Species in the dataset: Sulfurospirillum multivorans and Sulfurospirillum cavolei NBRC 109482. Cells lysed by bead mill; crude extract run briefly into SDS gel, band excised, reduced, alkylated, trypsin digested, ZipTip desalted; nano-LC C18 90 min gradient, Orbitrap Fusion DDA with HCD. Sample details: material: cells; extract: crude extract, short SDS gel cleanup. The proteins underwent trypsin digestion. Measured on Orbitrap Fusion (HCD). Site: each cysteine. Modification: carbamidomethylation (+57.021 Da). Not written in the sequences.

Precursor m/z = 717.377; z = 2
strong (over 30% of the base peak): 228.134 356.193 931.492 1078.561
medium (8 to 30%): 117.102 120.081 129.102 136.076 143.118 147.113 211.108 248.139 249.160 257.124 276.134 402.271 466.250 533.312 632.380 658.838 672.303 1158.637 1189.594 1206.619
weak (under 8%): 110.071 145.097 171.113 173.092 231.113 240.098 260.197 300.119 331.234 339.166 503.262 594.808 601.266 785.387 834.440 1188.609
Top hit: VQQFPSDVMAALK
Reliability: 0.99
Molecular formula: C64H104N16O19S
Monoisotopic mass: 1432.7384 Da
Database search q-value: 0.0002
Source protein: Periplasmic monocarboxylate binding protein of TRAP transport system (SMUL_1915, A0AA86E018)
Location: 294-306
Taxon: Sulfurospirillum multivorans
Observed mass: 1432.739 Da
Order not shown by the fragments: V1-Q2, S6-D7
Annotation:
mz,ion
931.492,y9
228.134,b2
356.193,b3
1078.561,y10
1206.619,y11
211.108,b2-NH3
129.102,y1-H2O
1189.594,y11-NH3
248.139,QF-CO internal
466.250,y9++
147.113,y1
120.081,Imm-F
533.312,y5
257.124,QQ internal
658.838,y12-H2O++
402.271,y4
276.134,QF internal
632.380,y6
503.262,b4
834.440,y8
601.266,PSDVMA internal
339.166,b3-NH3
594.808,y11-H2O++
300.119,PSD internal
260.197,y2
331.234,y3
1188.609,y11-H2O